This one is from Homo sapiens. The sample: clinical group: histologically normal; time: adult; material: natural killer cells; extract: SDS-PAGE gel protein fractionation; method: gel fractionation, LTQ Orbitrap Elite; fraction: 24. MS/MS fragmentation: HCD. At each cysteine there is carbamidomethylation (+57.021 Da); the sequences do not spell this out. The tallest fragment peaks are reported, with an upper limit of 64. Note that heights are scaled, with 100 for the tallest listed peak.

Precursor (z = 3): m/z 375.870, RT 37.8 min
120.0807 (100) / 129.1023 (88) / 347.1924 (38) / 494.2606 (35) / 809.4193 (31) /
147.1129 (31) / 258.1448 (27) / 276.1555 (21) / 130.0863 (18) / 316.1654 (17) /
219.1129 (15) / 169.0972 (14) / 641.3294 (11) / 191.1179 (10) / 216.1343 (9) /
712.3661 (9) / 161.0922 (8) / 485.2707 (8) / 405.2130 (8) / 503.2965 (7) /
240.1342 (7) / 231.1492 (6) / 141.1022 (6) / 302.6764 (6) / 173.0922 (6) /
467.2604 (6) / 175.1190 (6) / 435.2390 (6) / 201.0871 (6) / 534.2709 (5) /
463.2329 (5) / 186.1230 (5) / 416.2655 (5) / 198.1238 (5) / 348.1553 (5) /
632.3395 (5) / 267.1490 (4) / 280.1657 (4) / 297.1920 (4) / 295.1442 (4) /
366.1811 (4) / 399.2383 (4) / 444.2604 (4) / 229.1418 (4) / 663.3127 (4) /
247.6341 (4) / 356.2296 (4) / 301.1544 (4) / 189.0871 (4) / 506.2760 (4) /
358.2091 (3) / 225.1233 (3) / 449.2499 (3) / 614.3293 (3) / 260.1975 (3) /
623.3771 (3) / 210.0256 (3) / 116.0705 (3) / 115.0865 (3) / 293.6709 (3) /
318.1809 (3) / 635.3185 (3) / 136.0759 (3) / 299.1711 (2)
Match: TSKPAFFAEK
Confidence in the match: near certain
Molecular formula: C53H80N12O15 | Calculated mass: 1124.5866 Da | Backbone bonds with an ion: 8 of 9 | Species: Homo sapiens | Neutral mass: 1124.588 Da | Residues the ladder does not order: T1-S2
Peak assignments: immonium F 120.0807; y1-H2O 129.1023; y1-NH3 130.0863; int PA-CO 141.1022; y1 147.1129; a2 161.0922; int PA 169.0972; int AE-CO 173.0922; b2 189.0871; int AF-CO 191.1179; int SK-H2O 198.1238; int AE 201.0871; int SK 216.1343; int AF 219.1129; y4++ 247.6341; y2-H2O 258.1448; int FF-CO 267.1490; y2 276.1555; int FF 295.1442; int KPA 297.1920; b3-H2O 299.1711; int PAF 316.1654; y3 347.1924; int FAE 348.1553; int AFF 366.1811; y7++ 405.2130; int KPAF 444.2604; int PAFF 463.2329; b5-H2O 467.2604; b5 485.2707; y4 494.2606; int PAFFA 534.2709; b6-H2O 614.3293; b6 632.3395; y5 641.3294; int PAFFAE 663.3127; y6 712.3661; y7 809.4193